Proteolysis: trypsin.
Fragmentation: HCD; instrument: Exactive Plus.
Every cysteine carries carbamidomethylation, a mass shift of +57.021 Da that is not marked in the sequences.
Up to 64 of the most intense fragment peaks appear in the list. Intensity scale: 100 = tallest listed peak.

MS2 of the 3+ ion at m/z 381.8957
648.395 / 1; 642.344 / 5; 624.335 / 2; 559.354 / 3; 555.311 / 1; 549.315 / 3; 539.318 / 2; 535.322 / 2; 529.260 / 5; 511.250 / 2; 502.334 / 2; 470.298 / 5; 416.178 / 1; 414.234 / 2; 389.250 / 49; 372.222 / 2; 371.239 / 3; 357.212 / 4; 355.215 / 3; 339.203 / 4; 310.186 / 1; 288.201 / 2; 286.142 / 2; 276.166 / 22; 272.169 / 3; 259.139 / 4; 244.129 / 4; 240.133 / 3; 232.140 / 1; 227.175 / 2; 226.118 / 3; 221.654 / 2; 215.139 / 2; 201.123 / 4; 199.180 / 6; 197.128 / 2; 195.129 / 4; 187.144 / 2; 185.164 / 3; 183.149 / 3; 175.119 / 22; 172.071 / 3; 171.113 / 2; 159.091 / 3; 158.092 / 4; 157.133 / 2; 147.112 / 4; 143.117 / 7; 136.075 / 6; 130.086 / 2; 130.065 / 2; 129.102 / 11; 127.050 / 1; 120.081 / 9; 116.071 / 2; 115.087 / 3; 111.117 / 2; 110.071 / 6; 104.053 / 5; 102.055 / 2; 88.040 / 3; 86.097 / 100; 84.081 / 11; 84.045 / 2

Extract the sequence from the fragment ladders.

Given a precursor m/z of 381.8957 and a charge of 3+, the neutral mass equals 1142.665 Da.

y-ion series, C-terminus onward, starting at 19.018 (water plus a proton):
y1 175.119: +156.101 = R
y2 276.166: +101.047 = T
y3 389.250: +113.084 = L/I
y4 502.334: +113.084 = L/I
y5 559.354: +57.020 = G
The last y ion falls 584.32 short of MH+, which corresponds to a stretch that the mass alone does not identify

Beginning at a proton (1.007), read the b ions from the N-terminus:
b2 244.129: +243.122 = a gap, perhaps D + K, or R + S
b3 357.212: +113.083 = L/I
b4 470.298: +113.086 = L/I
b6 642.344: +172.046 = a gap, perhaps D + G

Given the precursor mass, the b ion at 470.298 and the y ion at 559.354 break bonds that are 115.03 apart: D

That gives [243.122 Da]LLDGLLTR; these steps do not settle the rest. Each L may be isoleucine.

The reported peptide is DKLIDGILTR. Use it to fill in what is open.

- DK: calculated 243.122, observed 243.122
Peptide mass: 1142.666 Da (calculated).

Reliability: 99%
Interpreted peaks: 86.097 L/I immonium, 389.250 y3+, 175.119 y1+, 276.166 y2+, 84.081 K-NH3 immonium, 143.117 internal GI-CO, 199.180 internal LI-CO, 642.344 b6+, 470.298 b4+, 357.212 b3+, 195.129 y3++, 244.129 b2+, 339.203 b3-H2O+, 259.139 y2-NH3+, 158.092 y1-NH3+, 226.118 b2-H2O+, 88.040 a1+, 559.354 y5+, 371.239 y3-H2O+, 227.175 internal LI, 215.139 internal LT, 372.222 y3-NH3+, 187.144 internal LT-CO, 502.334 y4+, 197.128 internal LT-H2O, 171.113 internal GI, 624.335 b6-H2O+